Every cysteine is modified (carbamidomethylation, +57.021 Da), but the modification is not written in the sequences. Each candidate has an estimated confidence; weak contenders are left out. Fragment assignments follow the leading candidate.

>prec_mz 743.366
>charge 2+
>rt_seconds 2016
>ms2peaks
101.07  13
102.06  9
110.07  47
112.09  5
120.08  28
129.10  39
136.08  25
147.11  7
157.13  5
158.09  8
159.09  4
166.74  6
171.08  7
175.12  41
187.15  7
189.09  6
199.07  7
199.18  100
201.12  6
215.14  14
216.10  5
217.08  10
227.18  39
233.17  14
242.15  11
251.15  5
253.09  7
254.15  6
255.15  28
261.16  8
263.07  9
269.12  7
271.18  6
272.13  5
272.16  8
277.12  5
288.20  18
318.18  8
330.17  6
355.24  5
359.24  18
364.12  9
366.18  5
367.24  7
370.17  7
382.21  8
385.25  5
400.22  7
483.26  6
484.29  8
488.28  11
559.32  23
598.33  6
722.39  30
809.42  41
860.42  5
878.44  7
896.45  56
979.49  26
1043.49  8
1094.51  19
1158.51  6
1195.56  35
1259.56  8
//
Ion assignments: 175.12 (y1) | 288.20 (y2) | 359.24 (y3) | 488.28 (y4) | 559.32 (y5) | 722.39 (y6) | 809.42 (y7) | 896.45 (y8) | 1043.49 (y9) | 1158.51 (y10) | 1259.56 (y11) | 227.18 (b2) | 158.09 (y1-NH3) | 271.18 (y2-NH3) | 878.44 (y8-H2O) | 979.49 (y9-CH4SO) | 1094.51 (y10-CH4SO) | 1195.56 (y11-CH4SO) | 199.18 (a2) | 187.15 (internal LT-CO) | 189.09 (internal TD-CO) | 199.07 (internal TD-H2O) | 215.14 (internal LT) | 217.08 (internal TD) | 263.07 (internal DM(+15.99)) | 272.13 (internal AEA) | 330.17 (internal LTD) | 364.12 (internal TDM(+15.99)) | 102.06 (imm. E) | 112.09 (imm. R-NH3) | 136.08 (imm. Y)
Candidates, best first: {"ILTDM(+15.99)SSYAEALR": 0.99}
Monoisotopic mass: 1484.7181 Da
Explained intensity: 64%
Stretches of unproven order: none

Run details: Origin (species): Homo sapiens. Conditions of this sample: clinical group: histologically normal; time: adult; material: B cells; extract: basic reversed-phase peptide fractionation; method: basic reversed-phase fractionation, LTQ Orbitrap Velos; fraction: 12. Fragmentation was carried out by HCD.